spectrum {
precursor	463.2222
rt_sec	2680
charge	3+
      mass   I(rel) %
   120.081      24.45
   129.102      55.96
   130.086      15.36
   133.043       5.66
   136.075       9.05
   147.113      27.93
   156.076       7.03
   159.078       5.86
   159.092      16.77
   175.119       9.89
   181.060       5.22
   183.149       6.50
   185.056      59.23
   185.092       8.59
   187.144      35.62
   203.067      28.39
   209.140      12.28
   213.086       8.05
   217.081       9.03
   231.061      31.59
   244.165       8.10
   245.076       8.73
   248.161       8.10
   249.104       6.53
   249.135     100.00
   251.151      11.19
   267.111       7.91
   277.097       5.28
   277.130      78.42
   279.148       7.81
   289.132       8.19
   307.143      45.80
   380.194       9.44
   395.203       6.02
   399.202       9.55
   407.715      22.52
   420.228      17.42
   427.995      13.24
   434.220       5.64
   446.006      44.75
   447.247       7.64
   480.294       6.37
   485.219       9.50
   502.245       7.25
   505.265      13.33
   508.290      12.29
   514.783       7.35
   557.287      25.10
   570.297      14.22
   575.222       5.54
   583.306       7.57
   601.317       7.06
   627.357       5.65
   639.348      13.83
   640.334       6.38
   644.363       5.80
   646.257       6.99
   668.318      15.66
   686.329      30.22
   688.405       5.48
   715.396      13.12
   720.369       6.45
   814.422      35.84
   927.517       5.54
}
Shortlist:
1) DDETIKEHLC(cam)K (prob. 99%)
Modifications: carbamidomethylation on C10
Theoretical neutral mass: 1386.6449 Da
Error: -0.1 ppm
Matched intensity: 40%
Protein match: Lipid droplet-associated hydrolase (LDAH, Q9H6V9)
Protein positions: 252-262
Precursor neutral mass: 1386.645 Da
Residues the ladder does not order: none
Explained peaks: 129.102 -> y1-H2O, 130.086 -> y1-NH3, 133.043 -> C(cam) immonium, 147.113 -> y1, 203.067 -> a2, 231.061 -> b2, 279.148 -> y4 2+, 289.132 -> y2-H2O, 307.143 -> y2, 380.194 -> internal EHL, 395.203 -> internal KEH, 399.202 -> y6-NH3 2+, 407.715 -> y6 2+, 420.228 -> y3, 508.290 -> internal IKEH, 514.783 -> y8 2+, 557.287 -> y4, 570.297 -> y9-H2O 2+, 668.318 -> y5-H2O, 686.329 -> y5, 814.422 -> y6, 927.517 -> y7

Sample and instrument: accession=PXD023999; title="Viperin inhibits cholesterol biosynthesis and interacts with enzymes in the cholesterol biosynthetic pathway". The sample was obtained from Homo sapiens. Experimental condition: strain: HEK293T; material: cells; genotype: 3x-FLAG-viperin overexpression; treatment: anti-FLAG pull-down; extract: anti-FLAG immunoprecipitation. Peptides were produced with trypsin as the protease. MS/MS on Orbitrap Fusion, fragmentation by HCD.